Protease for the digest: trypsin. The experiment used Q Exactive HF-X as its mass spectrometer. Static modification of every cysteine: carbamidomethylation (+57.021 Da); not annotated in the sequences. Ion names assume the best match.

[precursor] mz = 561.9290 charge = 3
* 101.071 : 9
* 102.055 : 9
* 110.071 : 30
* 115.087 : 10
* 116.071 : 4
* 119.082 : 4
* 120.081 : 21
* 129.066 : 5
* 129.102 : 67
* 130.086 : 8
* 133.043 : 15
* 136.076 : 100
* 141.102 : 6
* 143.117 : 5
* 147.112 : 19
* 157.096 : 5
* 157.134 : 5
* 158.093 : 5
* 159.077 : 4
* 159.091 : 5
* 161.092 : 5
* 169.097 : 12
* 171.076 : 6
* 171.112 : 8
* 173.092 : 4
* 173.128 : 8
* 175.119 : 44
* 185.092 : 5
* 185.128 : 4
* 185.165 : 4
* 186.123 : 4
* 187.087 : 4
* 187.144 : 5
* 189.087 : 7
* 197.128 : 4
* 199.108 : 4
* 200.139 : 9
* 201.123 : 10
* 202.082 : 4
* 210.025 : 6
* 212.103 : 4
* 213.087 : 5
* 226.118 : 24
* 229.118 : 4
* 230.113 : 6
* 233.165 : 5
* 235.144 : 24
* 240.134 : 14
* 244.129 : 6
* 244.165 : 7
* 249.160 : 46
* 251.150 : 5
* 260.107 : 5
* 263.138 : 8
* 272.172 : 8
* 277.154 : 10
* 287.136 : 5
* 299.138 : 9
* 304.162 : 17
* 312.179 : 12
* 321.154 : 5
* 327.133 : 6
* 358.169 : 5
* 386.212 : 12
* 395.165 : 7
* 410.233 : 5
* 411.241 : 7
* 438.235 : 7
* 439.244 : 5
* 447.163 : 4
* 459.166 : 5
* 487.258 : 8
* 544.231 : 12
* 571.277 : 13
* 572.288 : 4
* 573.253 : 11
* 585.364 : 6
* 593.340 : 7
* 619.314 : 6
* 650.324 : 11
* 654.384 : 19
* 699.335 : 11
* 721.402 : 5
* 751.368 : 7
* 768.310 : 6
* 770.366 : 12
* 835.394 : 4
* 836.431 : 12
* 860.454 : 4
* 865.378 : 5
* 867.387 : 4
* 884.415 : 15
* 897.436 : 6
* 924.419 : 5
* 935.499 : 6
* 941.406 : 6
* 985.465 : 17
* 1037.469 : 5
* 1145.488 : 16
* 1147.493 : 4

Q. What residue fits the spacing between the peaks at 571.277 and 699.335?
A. The gap is 128.058, which matches glutamine (Q), residue mass 128.059.

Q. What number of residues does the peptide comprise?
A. Its length is 13 residues.

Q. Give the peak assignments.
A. {"175.12": "y1", "312.18": "y2", "411.24": "y3", "571.28": "y4", "699.34": "y5", "770.37": "y6", "884.42": "y7", "985.47": "y8", "1145.49": "y9", "573.25": "y9(2+)", "277.15": "b2", "158.09": "y1-17", "867.39": "y7-17", "249.16": "a2", "287.14": "int(TNA)", "447.16": "int(CTNA)", "101.07": "imm(Q)", "110.07": "imm(H)", "133.04": "imm(C(cam))", "136.08": "imm(Y)"}

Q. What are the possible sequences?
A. LYYVCTNAQCVHR (99%)

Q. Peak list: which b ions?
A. b2.